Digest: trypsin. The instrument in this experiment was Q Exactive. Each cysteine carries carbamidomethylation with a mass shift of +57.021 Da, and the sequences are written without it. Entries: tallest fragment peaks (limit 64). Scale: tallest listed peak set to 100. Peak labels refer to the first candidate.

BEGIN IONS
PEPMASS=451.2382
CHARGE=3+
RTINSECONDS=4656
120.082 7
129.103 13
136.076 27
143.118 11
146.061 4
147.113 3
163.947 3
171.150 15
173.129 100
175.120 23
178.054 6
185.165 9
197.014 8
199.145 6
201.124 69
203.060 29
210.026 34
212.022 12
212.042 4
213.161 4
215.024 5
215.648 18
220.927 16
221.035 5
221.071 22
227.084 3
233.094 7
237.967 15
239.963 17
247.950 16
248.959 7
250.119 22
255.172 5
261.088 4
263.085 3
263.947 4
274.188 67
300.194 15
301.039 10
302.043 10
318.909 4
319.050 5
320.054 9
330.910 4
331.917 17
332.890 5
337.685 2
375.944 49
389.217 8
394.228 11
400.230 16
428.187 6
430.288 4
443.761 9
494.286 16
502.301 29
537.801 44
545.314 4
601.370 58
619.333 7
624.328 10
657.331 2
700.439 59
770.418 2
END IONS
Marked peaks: 175.120 = y1, 430.288 = y3, 215.648 = y3²⁺, 545.314 = y4, 337.685 = y5²⁺, 394.228 = y6²⁺, 443.761 = y7²⁺, 494.286 = y8²⁺, 537.801 = y9²⁺, 619.333 = y10²⁺, 657.331 = y5-NH3, 770.418 = y6-NH3, 261.088 = b2-NH3, 250.119 = a2, 136.076 = imm(Y)
Proposed peptide: NYSTVLEDVRR (99%)
Mods: none
Calculated monoisotopic mass: 1350.6892 Da
Precursor mass error: +2.7 ppm
Matched intensity: 19%
Cleavages seen: 9 of 10
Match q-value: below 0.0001
Residues whose order the peaks leave open: V9-R10
Apparently also in the isolation window: SLVVIDVR (2+, m/z 450.78): 201.124 = b2, 274.188 = y2, 300.194 = b3, 389.217 = y3, 502.301 = y4, 601.370 = y5, 700.439 = y6